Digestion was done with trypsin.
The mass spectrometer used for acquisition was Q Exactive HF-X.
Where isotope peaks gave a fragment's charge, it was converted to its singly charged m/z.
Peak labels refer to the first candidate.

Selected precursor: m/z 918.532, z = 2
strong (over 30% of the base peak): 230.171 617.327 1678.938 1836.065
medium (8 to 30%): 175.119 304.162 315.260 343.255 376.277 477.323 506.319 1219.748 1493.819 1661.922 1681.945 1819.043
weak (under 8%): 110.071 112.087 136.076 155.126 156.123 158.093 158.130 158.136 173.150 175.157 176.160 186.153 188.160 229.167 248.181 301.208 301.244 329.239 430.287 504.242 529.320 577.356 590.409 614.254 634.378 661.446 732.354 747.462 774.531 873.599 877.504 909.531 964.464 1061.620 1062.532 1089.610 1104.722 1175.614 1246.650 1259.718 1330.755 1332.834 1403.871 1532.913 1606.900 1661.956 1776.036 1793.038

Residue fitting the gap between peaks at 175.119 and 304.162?
Here the gap is 129.043, a match for glutamate (E) with its residue mass of 129.043.

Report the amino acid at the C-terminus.
Arginine, symbol R.

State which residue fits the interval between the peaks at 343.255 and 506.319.
The distance between the peaks is 163.064, which fits the residue mass of tyrosine (Y), 163.063.

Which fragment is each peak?
ion	m/z
precursor	1836.07
intact tag	230.17
y5	617.33
y1	175.12
y2	304.16
b1	343.26
b7	1219.75
a1	315.26
y11	1493.82
b2	506.32
y10	1330.76
b10	1532.91
y9	1259.72
b3	577.36
b9	1403.87
b4	634.38
imm(Y)	136.08
b8	1332.83
b11	1661.96
y4	504.24
y6	732.35
imm(R-NH3)	112.09
y1-NH3	158.09
b6	1104.72
b5	747.46
y7	1089.61
precursor-H2O^2	909.53

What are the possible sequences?
[TMT6plex]-LYAGLK[TMT6plex]DLAEER
Confidence: 99%

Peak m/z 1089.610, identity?
The annotation at m/z 1089.610 is y7, which stands for the last 7 residues (KDLAEER), charge 1+.

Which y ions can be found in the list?
y1, y2, y4, y5, y6, y7, y9, y10 and y11.

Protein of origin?
Spectrin beta chain, non-erythrocytic 1 (SPTBN1, Q01082), residues 1679 to 1690.

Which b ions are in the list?
b1, b2, b3, b4, b5, b6, b7, b8, b9, b10 and b11.